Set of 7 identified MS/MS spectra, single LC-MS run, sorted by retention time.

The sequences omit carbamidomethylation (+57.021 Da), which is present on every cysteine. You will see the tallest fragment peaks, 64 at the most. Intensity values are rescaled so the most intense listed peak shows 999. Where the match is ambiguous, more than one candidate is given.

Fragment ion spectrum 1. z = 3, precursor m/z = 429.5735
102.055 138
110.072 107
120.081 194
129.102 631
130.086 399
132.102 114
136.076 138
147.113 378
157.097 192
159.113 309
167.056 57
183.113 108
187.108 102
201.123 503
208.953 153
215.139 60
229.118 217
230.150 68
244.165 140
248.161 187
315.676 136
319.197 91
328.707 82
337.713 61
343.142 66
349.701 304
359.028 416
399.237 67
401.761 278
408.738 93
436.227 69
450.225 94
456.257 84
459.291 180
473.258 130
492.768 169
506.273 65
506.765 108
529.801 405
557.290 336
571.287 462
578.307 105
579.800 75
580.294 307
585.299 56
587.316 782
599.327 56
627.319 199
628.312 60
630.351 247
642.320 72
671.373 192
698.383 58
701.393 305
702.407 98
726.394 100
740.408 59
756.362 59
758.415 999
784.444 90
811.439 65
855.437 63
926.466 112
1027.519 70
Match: IDLENRQVATK
Estimated confidence: 99%
PTMs: none
Calculated monoisotopic mass: 1285.6990 Da
Bond coverage: 7 of 10
Stretches of unproven order: N5-V8
Explained peaks:
102.055 138 immonium E
110.072 107 ?
120.081 194 ?
129.102 631 y1-18
130.086 399 y1-17
132.102 114 ?
136.076 138 ?
147.113 378 y1
157.097 192 ?
159.113 309 ?
167.056 57 ?
183.113 108 ?
187.108 102 ?
201.123 503 a2
208.953 153 ?
215.139 60 ?
229.118 217 b2
230.150 68 y2-18
244.165 140 ?
248.161 187 y2
315.676 136 ?
319.197 91 y3
328.707 82 ?
337.713 61 ?
343.142 66 ?
349.701 304 ?
359.028 416 ?
399.237 67 ?
401.761 278 ?
408.738 93 y7^2+
436.227 69 ?
450.225 94 ?
456.257 84 ?
459.291 180 ?
473.258 130 y8^2+
492.768 169 ?
506.273 65 ?
506.765 108 ?
529.801 405 y9^2+
557.290 336 ?
571.287 462 ?
578.307 105 y10-18^2+
579.800 75 ?
580.294 307 ?
585.299 56 ?
587.316 782 y10^2+
599.327 56 ?
627.319 199 ?
628.312 60 ?
630.351 247 ?
642.320 72 ?
671.373 192 ?
698.383 58 ?
701.393 305 ?
702.407 98 ?
726.394 100 ?
740.408 59 ?
756.362 59 ?
758.415 999 ?
784.444 90 ?
811.439 65 ?
855.437 63 ?
926.466 112 ?
1027.519 70 ?

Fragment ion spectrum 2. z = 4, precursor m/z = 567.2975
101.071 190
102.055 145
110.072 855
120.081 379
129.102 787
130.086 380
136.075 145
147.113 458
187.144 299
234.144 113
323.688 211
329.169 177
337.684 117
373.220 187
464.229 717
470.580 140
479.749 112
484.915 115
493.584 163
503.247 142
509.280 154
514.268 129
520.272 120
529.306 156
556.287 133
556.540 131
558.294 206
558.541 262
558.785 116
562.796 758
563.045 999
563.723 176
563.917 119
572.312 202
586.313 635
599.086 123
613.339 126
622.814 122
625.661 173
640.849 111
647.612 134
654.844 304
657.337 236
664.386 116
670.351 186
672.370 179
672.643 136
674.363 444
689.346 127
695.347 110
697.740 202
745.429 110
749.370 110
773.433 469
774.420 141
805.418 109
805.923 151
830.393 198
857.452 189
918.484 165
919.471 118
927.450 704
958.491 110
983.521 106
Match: TRSLPDRTPFHTSLHQGTSK
Estimated confidence: 90%
PTMs: none
Calculated monoisotopic mass: 2265.1614 Da
Bond coverage: 9 of 19
Stretches of unproven order: T1-D6, R7-F10, S13-L14, G17-T18
Explained peaks:
101.071 190 immonium Q
102.055 145 ?
110.072 855 immonium H
120.081 379 immonium F
129.102 787 y1-18
130.086 380 y1-17
136.075 145 ?
147.113 458 y1
187.144 299 ?
234.144 113 y2
323.688 211 ?
329.169 177 y6^2+
337.684 117 ?
373.220 187 ?
464.229 717 ?
470.580 140 b12^3+
479.749 112 y9^2+
484.915 115 ?
493.584 163 ?
503.247 142 y5-17
509.280 154 ?
514.268 129 ?
520.272 120 y5
529.306 156 ?
556.287 133 ?
556.540 131 ?
558.294 206 ?
558.541 262 ?
558.785 116 ?
562.796 758 precursor-18^4+
563.045 999 precursor-17^4+
563.723 176 ?
563.917 119 ?
572.312 202 ?
586.313 635 b10^2+
599.086 123 ?
613.339 126 ?
622.814 122 ?
625.661 173 b16^3+
640.849 111 ?
647.612 134 ?
654.844 304 b11^2+
657.337 236 y6
664.386 116 ?
670.351 186 b6
672.370 179 ?
672.643 136 ?
674.363 444 ?
689.346 127 ?
695.347 110 ?
697.740 202 ?
745.429 110 ?
749.370 110 ?
773.433 469 ?
774.420 141 ?
805.418 109 b14^2+
805.923 151 b14^2+ isotope
830.393 198 ?
857.452 189 y8
918.484 165 ?
919.471 118 ?
927.450 704 ?
958.491 110 y9
983.521 106 ?

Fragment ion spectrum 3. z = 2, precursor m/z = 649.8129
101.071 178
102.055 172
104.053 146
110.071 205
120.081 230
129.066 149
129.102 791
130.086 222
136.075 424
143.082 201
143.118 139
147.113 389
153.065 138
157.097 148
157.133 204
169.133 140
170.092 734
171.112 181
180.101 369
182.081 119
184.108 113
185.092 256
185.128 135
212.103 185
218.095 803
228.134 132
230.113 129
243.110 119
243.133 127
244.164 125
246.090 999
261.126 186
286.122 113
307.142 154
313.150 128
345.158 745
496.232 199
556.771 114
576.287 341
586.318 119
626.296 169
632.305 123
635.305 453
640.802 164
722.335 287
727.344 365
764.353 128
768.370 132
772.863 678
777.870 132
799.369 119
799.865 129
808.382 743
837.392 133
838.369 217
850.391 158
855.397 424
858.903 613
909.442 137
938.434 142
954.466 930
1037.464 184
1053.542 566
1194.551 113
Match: NMVVQTNMYAK
Estimated confidence: 99%
PTMs: none
Calculated monoisotopic mass: 1297.6159 Da
Bond coverage: 6 of 10
Stretches of unproven order: N1-M2, N7-A10
Explained peaks:
101.071 178 immonium Q
102.055 172 ?
104.053 146 immonium M
110.071 205 ?
120.081 230 ?
129.066 149 ?
129.102 791 y1-18
130.086 222 y1-17
136.075 424 immonium Y
143.082 201 ?
143.118 139 ?
147.113 389 y1
153.065 138 ?
157.097 148 ?
157.133 204 ?
169.133 140 ?
170.092 734 ?
171.112 181 ?
180.101 369 ?
182.081 119 ?
184.108 113 ?
185.092 256 ?
185.128 135 ?
212.103 185 ?
218.095 803 a2
228.134 132 ?
230.113 129 ?
243.110 119 ?
243.133 127 ?
244.164 125 ?
246.090 999 b2
261.126 186 ?
286.122 113 ?
307.142 154 ?
313.150 128 ?
345.158 745 b3
496.232 199 ?
556.771 114 ?
576.287 341 ?
586.318 119 ?
626.296 169 y5
632.305 123 ?
635.305 453 ?
640.802 164 precursor-18^2+
722.335 287 ?
727.344 365 y6
764.353 128 ?
768.370 132 ?
772.863 678 ?
777.870 132 ?
799.369 119 ?
799.865 129 ?
808.382 743 ?
837.392 133 y7-18
838.369 217 y7-17
850.391 158 ?
855.397 424 y7
858.903 613 ?
909.442 137 ?
938.434 142 ?
954.466 930 y8
1037.464 184 ?
1053.542 566 y9
1194.551 113 ?

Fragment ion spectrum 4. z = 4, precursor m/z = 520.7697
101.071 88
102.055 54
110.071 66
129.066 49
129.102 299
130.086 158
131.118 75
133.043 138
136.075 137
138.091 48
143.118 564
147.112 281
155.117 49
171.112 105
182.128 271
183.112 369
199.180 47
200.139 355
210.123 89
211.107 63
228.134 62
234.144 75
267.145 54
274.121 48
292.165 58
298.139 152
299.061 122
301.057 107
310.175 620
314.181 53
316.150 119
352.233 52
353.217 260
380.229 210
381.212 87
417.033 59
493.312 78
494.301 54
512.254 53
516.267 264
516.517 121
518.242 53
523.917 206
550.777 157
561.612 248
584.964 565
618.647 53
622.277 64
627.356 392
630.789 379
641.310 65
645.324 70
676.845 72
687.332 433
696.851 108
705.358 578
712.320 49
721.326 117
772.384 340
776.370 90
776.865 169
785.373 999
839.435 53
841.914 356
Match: QVGIICGQESTRRIGDYK
Estimated confidence: 90%
PTMs: only the fixed ones
Calculated monoisotopic mass: 2079.0531 Da
Bond coverage: 7 of 17
Stretches of unproven order: Q1-V2, G3-I4, Q8-D16
Explained peaks:
101.071 88 a1
102.055 54 immonium E
110.071 66 ?
129.066 49 ?
129.102 299 y1-18
130.086 158 y1-17
131.118 75 ?
133.043 138 immonium C(cam)
136.075 137 immonium Y
138.091 48 ?
143.118 564 GI-28 internal
147.112 281 y1
155.117 49 ?
171.112 105 GI internal
182.128 271 ?
183.112 369 ?
199.180 47 ?
200.139 355 a2
210.123 89 b2-18
211.107 63 b2-17
228.134 62 b2
234.144 75 ?
267.145 54 b3-18
274.121 48 IC internal
292.165 58 y2-18
298.139 152 ?
299.061 122 ?
301.057 107 ?
310.175 620 y2
314.181 53 ?
316.150 119 ?
352.233 52 ?
353.217 260 ?
380.229 210 b4-18
381.212 87 b4-17
417.033 59 ?
493.312 78 b5-18
494.301 54 b5-17
512.254 53 ?
516.267 264 precursor-18^4+
516.517 121 precursor-17^4+
518.242 53 ?
523.917 206 y13^3+
550.777 157 ?
561.612 248 y14^3+
584.964 565 ?
618.647 53 ?
622.277 64 ?
627.356 392 ?
630.789 379 ?
641.310 65 ?
645.324 70 b17^3+
676.845 72 y11^2+
687.332 433 ?
696.851 108 y12-17^2+
705.358 578 y12^2+
712.320 49 ?
721.326 117 ?
772.384 340 ?
776.370 90 y13-18^2+
776.865 169 y13-17^2+
785.373 999 y13^2+
839.435 53 ?
841.914 356 y14^2+

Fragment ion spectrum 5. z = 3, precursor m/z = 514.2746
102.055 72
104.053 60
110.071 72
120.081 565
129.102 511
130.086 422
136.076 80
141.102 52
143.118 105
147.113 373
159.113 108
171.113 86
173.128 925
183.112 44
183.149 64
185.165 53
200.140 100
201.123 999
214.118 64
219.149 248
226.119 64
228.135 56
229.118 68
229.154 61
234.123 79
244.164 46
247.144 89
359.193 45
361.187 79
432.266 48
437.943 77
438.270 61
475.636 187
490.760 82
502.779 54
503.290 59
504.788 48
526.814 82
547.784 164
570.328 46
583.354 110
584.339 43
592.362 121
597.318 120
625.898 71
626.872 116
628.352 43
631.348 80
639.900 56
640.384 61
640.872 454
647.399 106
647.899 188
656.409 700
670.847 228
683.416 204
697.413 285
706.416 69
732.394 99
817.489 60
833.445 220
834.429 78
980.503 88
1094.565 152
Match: SLFVNFTTQAERK
Estimated confidence: 99%
PTMs: none
Calculated monoisotopic mass: 1539.8045 Da
Bond coverage: 9 of 12
Stretches of unproven order: S1-L2, A10-R12
Explained peaks:
102.055 72 immonium E
104.053 60 ?
110.071 72 ?
120.081 565 immonium F
129.102 511 y1-18
130.086 422 y1-17
136.076 80 ?
141.102 52 ?
143.118 105 ?
147.113 373 y1
159.113 108 ?
171.113 86 ?
173.128 925 a2
183.112 44 b2-18
183.149 64 ?
185.165 53 ?
200.140 100 ?
201.123 999 b2
214.118 64 VN internal
219.149 248 FV-28 internal
226.119 64 ?
228.135 56 ?
229.118 68 ?
229.154 61 ?
234.123 79 ?
244.164 46 ?
247.144 89 FV internal
359.193 45 ?
361.187 79 FVN internal
432.266 48 ?
437.943 77 ?
438.270 61 ?
475.636 187 ?
490.760 82 y8^2+
502.779 54 ?
503.290 59 y4
504.788 48 ?
526.814 82 ?
547.784 164 y9^2+
570.328 46 ?
583.354 110 ?
584.339 43 ?
592.362 121 ?
597.318 120 y10^2+
625.898 71 ?
626.872 116 ?
628.352 43 ?
631.348 80 y5
639.900 56 ?
640.384 61 ?
640.872 454 ?
647.399 106 ?
647.899 188 ?
656.409 700 ?
670.847 228 y11^2+
683.416 204 ?
697.413 285 ?
706.416 69 ?
732.394 99 y6
817.489 60 ?
833.445 220 y7
834.429 78 ?
980.503 88 y8
1094.565 152 y9

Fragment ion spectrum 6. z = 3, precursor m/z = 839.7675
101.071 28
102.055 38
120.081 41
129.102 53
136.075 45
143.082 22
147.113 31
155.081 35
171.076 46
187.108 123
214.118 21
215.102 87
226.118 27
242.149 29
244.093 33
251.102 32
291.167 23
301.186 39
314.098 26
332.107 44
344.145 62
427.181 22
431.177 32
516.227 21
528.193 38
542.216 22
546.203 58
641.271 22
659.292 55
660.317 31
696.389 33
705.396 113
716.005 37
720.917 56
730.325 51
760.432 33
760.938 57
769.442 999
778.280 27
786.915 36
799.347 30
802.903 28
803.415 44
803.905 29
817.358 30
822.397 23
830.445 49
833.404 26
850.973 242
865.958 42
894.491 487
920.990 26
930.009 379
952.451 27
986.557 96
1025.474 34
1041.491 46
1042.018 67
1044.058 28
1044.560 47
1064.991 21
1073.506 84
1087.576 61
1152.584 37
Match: DVESDLASYPPPAVSSSLVSRGRK
Estimated confidence: 90%
PTMs: none
Calculated monoisotopic mass: 2516.2871 Da
Bond coverage: 10 of 23
Stretches of unproven order: D1-V2, P11-R23
Explained peaks:
101.071 28 ?
102.055 38 immonium E
120.081 41 ?
129.102 53 y1-18
136.075 45 immonium Y
143.082 22 ?
147.113 31 y1
155.081 35 ?
171.076 46 ?
187.108 123 a2
214.118 21 ?
215.102 87 b2
226.118 27 ?
242.149 29 ?
244.093 33 ?
251.102 32 SY internal
291.167 23 ?
301.186 39 ?
314.098 26 ESD-18 internal
332.107 44 ESD internal
344.145 62 b3
427.181 22 ?
431.177 32 b4
516.227 21 ?
528.193 38 b5-18
542.216 22 ?
546.203 58 b5
641.271 22 b6-18
659.292 55 b6
660.317 31 ?
696.389 33 ?
705.396 113 ?
716.005 37 ?
720.917 56 y14^2+
730.325 51 b7
760.432 33 y15-18^2+
760.938 57 y15-18^2+ isotope
769.442 999 y15^2+
778.280 27 ?
786.915 36 ?
799.347 30 b8-18
802.903 28 ?
803.415 44 ?
803.905 29 ?
817.358 30 b8
822.397 23 ?
830.445 49 ?
833.404 26 ?
850.973 242 y16^2+
865.958 42 ?
894.491 487 y17^2+
920.990 26 ?
930.009 379 y18^2+
952.451 27 ?
986.557 96 y19^2+
1025.474 34 ?
1041.491 46 ?
1042.018 67 ?
1044.058 28 y20^2+
1044.560 47 y20^2+ isotope
1064.991 21 ?
1073.506 84 ?
1087.576 61 y21^2+
1152.584 37 ?

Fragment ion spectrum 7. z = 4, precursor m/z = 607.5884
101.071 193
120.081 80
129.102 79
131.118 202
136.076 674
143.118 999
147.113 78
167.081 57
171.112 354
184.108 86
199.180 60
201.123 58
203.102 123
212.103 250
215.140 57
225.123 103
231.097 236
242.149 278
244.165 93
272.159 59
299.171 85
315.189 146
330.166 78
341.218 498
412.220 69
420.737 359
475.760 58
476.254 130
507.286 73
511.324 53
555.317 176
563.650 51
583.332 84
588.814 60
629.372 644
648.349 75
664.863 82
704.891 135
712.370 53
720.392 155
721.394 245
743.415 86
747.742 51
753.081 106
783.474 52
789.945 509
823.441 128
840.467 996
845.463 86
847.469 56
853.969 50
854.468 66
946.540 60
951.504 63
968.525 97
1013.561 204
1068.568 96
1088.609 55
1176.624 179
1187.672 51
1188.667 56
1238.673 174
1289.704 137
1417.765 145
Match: AVTEVLARTIEYLQPNPASRAK
Estimated confidence: 90%
PTMs: none
Calculated monoisotopic mass: 2426.3282 Da
Bond coverage: 7 of 21
Stretches of unproven order: A1-V2, E4-L13, P17-A21
Explained peaks:
101.071 193 immonium Q
120.081 80 ?
129.102 79 y1-18
131.118 202 ?
136.076 674 immonium Y
143.118 999 a2
147.113 78 y1
167.081 57 ?
171.112 354 b2
184.108 86 PN-28 internal
199.180 60 ?
201.123 58 y2-17
203.102 123 TE-28 internal
212.103 250 PN internal
215.140 57 TI internal
225.123 103 ?
231.097 236 TE internal
242.149 278 LQ internal
244.165 93 a3
272.159 59 b3
299.171 85 ?
315.189 146 y6^2+
330.166 78 VTE internal
341.218 498 ?
412.220 69 y8-17^2+
420.737 359 y8^2+
475.760 58 y9-18^2+
476.254 130 y9-17^2+
507.286 73 ?
511.324 53 ?
555.317 176 ?
563.650 51 ?
583.332 84 b11-18^2+
588.814 60 ?
629.372 644 y6
648.349 75 ?
664.863 82 b12-18^2+
704.891 135 ?
712.370 53 ?
720.392 155 ?
721.394 245 ?
743.415 86 y7
747.742 51 ?
753.081 106 y20^3+
783.474 52 ?
789.945 509 ?
823.441 128 y8-17
840.467 996 y8
845.463 86 ?
847.469 56 ?
853.969 50 ?
854.468 66 ?
946.540 60 ?
951.504 63 y9-17
968.525 97 y9
1013.561 204 ?
1068.568 96 ?
1088.609 55 ?
1176.624 179 ?
1187.672 51 ?
1188.667 56 ?
1238.673 174 ?
1289.704 137 ?
1417.765 145 ?

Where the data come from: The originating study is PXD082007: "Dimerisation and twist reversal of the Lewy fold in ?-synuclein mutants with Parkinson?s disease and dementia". This one is from Homo sapiens. Experimental condition: material: brain; extract: sarkosyl-insoluble fraction; method: label-free LC-MS/MS, Q Exactive Plus. Cleaved with trypsin. For these spectra the fragmentation method was HCD.